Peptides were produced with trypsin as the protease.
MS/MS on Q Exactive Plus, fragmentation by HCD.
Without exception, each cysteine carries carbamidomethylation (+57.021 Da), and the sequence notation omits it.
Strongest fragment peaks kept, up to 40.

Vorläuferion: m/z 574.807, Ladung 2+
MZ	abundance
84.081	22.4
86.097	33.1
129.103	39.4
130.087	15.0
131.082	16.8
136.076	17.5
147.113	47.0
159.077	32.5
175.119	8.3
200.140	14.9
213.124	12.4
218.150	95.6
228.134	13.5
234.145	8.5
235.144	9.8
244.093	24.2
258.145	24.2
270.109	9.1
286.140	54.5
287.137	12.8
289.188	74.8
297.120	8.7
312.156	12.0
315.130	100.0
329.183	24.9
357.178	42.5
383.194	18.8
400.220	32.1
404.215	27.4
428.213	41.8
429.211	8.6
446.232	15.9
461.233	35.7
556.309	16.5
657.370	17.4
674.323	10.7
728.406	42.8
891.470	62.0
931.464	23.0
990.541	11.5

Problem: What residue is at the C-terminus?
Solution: The residue is lysine (K).

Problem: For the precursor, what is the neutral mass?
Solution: Neutral mass: 1147.599 Da; formula: (m/z − 1.00728) × 2.

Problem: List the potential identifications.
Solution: SAVYAARPDAK
How sure: 99%

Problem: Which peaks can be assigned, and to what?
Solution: 84.08 = imm(K-NH3); 129.10 = y1-H2O; 130.09 = y1-NH3; 131.08 = a2; 136.08 = imm(Y); 147.11 = y1; 159.08 = b2; 200.14 = y2-H2O; 218.15 = y2; 258.15 = b3; 657.37 = y6; 728.41 = y7; 891.47 = y8; 931.46 = b9; 990.54 = y9